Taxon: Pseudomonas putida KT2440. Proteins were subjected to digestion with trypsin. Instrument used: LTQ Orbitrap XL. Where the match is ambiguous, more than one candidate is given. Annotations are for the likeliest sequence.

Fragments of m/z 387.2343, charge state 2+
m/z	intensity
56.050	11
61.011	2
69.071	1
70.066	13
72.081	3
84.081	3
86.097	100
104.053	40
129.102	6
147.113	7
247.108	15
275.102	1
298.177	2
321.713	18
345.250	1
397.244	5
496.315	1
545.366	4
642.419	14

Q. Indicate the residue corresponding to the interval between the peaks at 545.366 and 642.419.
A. The gap is 97.053, which matches proline (P), residue mass 97.053.

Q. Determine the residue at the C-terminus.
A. Lysine, symbol K.

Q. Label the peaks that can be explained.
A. y(1) 147.113 | y(3) 345.250 | y(5) 545.366 | y(6) 642.419 | y(6)²⁺ 321.713 | y(1)-H2O 129.102 | int. PSI 298.177 | int. PSIV 397.244 | int. PSIVV 496.315 | immonium P 70.066 | immonium V 72.081 | immonium K-NH3 84.081 | immonium L/I 86.097 | immonium M 104.053

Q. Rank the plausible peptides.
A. MPSIVVK, secure